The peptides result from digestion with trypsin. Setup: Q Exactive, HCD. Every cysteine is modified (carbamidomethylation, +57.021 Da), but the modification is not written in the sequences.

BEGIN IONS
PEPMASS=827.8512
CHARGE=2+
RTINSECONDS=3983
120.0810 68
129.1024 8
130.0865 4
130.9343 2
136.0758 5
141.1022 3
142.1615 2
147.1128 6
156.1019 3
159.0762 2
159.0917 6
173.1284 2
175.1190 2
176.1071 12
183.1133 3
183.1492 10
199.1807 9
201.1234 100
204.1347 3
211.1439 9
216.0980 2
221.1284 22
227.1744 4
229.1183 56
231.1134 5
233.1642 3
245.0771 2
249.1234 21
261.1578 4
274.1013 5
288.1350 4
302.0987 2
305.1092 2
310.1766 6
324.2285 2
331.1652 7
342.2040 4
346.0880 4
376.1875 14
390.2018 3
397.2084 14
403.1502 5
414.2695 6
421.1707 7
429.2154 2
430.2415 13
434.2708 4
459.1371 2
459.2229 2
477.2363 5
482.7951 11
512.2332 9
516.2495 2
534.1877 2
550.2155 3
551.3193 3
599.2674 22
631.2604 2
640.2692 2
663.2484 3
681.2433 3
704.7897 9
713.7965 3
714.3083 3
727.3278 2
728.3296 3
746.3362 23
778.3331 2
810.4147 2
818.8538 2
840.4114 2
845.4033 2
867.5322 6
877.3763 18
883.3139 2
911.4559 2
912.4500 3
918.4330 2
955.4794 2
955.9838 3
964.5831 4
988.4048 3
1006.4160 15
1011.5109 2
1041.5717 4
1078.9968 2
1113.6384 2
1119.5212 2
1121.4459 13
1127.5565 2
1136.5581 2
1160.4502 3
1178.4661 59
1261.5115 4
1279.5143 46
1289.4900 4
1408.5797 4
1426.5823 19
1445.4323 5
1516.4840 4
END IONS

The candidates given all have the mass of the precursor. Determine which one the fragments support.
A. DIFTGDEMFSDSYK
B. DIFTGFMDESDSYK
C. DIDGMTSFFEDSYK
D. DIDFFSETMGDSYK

A = DIFTGDEMFSDSYK. Matching b and y ions: 17 for A, 14 for B, 7 for C and 7 for D.

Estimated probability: 99%
Identified fragments: [(201.1234, "a2"), (120.0810, "immonium F"), (1178.4661, "y10"), (229.1183, "b2"), (1279.5143, "y11"), (746.3362, "y6"), (599.2674, "y5"), (221.1284, "int(FT-28)"), (249.1234, "int(FT)"), (1426.5823, "y12"), (877.3763, "y7"), (1006.4160, "y8"), (376.1875, "b3"), (397.2084, "y3"), (1121.4459, "y9"), (704.7897, "y12-18^2"), (512.2332, "y4"), (129.1024, "y1-18"), (421.1707, "int(FTGD)"), (147.1128, "y1"), (310.1766, "y2"), (477.2363, "b4"), (231.1134, "int(FT-18)"), (274.1013, "int(TGD)"), (136.0758, "immonium Y"), (1261.5115, "y11-18"), (261.1578, "int(IF)"), (1408.5797, "y12-18"), (130.0865, "y1-17"), (713.7965, "y12^2"), (728.3296, "y6-18"), (1160.4502, "y10-18"), (988.4048, "y8-18"), (233.1642, "int(IF-28)"), (245.0771, "int(DE)"), (302.0987, "int(GDE)"), (459.2229, "b4-18"), (159.0762, "int(TG)"), (516.2495, "b5-18"), (778.3331, "b7")]